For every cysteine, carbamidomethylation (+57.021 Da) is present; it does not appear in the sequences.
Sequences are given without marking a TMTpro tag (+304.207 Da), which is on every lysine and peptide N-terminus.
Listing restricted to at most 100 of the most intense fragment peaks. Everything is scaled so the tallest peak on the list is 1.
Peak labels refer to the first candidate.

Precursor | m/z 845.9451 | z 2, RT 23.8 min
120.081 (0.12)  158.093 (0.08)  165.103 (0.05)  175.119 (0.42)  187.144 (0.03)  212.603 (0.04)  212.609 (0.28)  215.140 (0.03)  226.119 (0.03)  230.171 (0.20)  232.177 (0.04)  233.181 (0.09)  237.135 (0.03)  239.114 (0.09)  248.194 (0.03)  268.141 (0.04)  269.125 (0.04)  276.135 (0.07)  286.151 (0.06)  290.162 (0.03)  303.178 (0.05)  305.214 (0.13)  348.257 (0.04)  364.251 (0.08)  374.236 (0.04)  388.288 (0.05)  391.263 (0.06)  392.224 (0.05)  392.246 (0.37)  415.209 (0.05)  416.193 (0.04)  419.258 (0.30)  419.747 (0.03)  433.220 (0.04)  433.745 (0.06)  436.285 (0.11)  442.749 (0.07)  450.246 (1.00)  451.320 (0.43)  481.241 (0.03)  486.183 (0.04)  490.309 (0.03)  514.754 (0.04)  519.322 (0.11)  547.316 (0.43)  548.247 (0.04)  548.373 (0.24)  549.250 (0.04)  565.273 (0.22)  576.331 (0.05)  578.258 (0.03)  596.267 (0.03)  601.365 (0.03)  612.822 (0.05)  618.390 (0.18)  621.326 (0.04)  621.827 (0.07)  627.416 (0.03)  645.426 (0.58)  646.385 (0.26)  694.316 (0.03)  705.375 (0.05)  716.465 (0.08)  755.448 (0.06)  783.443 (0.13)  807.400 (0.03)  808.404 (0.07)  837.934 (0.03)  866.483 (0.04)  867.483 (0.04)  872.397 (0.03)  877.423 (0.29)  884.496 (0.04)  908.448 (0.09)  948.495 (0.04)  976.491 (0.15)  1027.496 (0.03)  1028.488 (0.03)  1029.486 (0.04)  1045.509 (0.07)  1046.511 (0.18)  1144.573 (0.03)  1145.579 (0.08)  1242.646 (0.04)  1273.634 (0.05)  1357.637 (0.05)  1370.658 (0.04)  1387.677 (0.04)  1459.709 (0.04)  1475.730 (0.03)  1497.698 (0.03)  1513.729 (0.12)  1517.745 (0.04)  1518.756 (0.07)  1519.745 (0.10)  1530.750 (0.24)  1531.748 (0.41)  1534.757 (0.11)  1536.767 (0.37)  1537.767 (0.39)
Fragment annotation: immonium F at 120.081, y1-NH3 at 158.093, y1 at 175.119, y2-NH3 at 286.151, y2 at 303.178, intact tag at 305.214, a1 at 391.263, b1 at 419.258, y3-NH3 at 433.220, b5-H2O²⁺ at 433.745, b5²⁺ at 442.749, y3 at 450.246, internal HTLE at 481.241, a2 at 519.322, b2 at 547.316, y4-NH3 at 548.247, y4 at 565.273, a3 at 618.390, b8²⁺ at 621.326, b3 at 646.385, y5 at 694.316, a4 at 755.448, b4 at 783.443, y6 at 807.400, b5-H2O at 866.483, b5-H2O iso1 at 867.483, b5 at 884.496, y7 at 908.448, y8-H2O at 1027.496, y8-NH3 at 1028.488, y8-NH3 iso1 at 1029.486, y8 at 1045.509, y9 at 1144.573
First choice: NQVHTLEDFQR (prob. 0.99)
PTMs: only the fixed ones | Elemental formula: C67[13C]7H116N20[15N]2O23 | Theoretical neutral mass: 1689.8759 Da | Precursor error: -0.2 ppm | Bond coverage: 10 of 10 | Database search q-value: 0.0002 | Source protein: 3-hydroxyacyl-CoA dehydrogenase type-2 (Hsd17b10, O70351) | Protein positions: 106-116 | Species: Rattus norvegicus
Probable second peptide in the scan: SPSEGDVAPPK, charge 2, m/z 846.48; its peaks: y1 at 451.320, y2 at 548.373, b3 at 576.331, y3 at 645.426, b4 at 705.375, y4 at 716.465, b6 at 877.423, b7 at 976.491

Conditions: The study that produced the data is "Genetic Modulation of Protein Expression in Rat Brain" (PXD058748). This one is from Rattus norvegicus. Conditions of this sample: material: whole brain. Cleaved with trypsin. Mass spectrometer: Orbitrap Fusion. Fragmentation method: HCD.